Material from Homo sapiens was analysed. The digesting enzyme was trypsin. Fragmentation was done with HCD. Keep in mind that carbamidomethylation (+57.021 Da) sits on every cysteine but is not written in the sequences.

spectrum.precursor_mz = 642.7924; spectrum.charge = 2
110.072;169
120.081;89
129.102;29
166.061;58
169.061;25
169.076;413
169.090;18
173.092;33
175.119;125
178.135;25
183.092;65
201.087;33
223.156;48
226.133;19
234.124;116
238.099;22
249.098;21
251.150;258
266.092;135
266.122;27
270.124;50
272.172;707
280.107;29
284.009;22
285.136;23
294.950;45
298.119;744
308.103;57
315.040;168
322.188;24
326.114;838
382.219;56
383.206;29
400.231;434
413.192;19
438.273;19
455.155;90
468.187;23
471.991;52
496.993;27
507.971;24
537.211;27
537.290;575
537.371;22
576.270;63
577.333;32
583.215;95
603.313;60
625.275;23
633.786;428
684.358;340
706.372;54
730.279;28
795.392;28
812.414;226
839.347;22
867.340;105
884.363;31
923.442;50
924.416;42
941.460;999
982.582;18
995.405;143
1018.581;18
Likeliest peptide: [Acetyl]-DWEQFHQPR
Match confidence: very high, 99%
Mods: acetylation on the N-terminus
Molecular formula: C58H77N17O17
Error: +1.5 ppm
Bond coverage: 7 of 8
Protein match: dCTP pyrophosphatase 1 (DCTPP1, Q9H773)
Position in protein: 46-54
Organism: Homo sapiens
Fragment annotation: 941.460: y7, 326.114: b2-H2O, 272.172: y2, 537.290: y4, 400.231: y3, 633.786: precursor-H2O 2+, 684.358: y5, 812.414: y6, 110.072: Imm-H, 995.405: b7-H2O, 175.119: y1, 867.340: b6-H2O, 583.215: b4-H2O, 455.155: b3-H2O, 120.081: Imm-F, 382.219: y3-H2O, 923.442: y7-H2O, 383.206: y3-NH3, 730.279: b5-H2O, 795.392: y6-NH3, 285.136: internal FH, 413.192: internal QFH